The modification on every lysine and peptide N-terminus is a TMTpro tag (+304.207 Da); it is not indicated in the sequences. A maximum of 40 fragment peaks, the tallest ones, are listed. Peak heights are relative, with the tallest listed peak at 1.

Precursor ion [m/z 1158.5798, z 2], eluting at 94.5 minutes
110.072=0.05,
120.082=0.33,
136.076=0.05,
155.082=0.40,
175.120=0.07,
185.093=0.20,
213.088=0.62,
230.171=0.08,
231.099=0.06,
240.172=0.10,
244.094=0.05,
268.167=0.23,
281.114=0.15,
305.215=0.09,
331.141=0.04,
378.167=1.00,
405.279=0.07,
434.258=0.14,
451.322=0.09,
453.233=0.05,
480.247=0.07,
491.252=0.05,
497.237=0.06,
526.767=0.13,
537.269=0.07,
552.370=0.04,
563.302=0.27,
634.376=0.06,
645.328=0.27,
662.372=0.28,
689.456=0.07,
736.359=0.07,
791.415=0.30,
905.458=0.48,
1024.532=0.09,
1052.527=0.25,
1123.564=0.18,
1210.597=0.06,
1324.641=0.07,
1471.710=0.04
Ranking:
- EEVENFASNFSLPGLPDF	99%
Formula: C100[13C]7H155N21[15N]2O34 | Calculated monoisotopic mass: 2315.1282 Da | Mass error: +7.3 ppm | Matched intensity: 84% | Bonds covered: 14 of 17 | Organism: Mus musculus | Precursor neutral mass: 2315.145 Da
Explained peaks: 120.082 = immonium F; 155.082 = int PG; 185.093 = int PD-CO; 213.088 = int PD; 244.094 = int EN; 268.167 = int LPG; 281.114 = y2; 305.215 = whole tag; 378.167 = y3; 434.258 = b1; 480.247 = int PGLPD; 491.252 = y4; 563.302 = b2; 634.376 = a3; 645.328 = y6; 662.372 = b3; 791.415 = b4; 905.458 = b5; 1024.532 = a6; 1052.527 = b6; 1123.564 = b7; 1210.597 = b8; 1324.641 = b9; 1471.710 = b10

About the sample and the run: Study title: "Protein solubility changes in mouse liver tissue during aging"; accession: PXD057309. The biological source of the sample is Mus musculus. Experimental condition: run type: fraction series; material: liver; fraction: 48. Protease used: trypsin. The mass spectrometer used was Orbitrap Exploris 480, with HCD as the fragmentation method.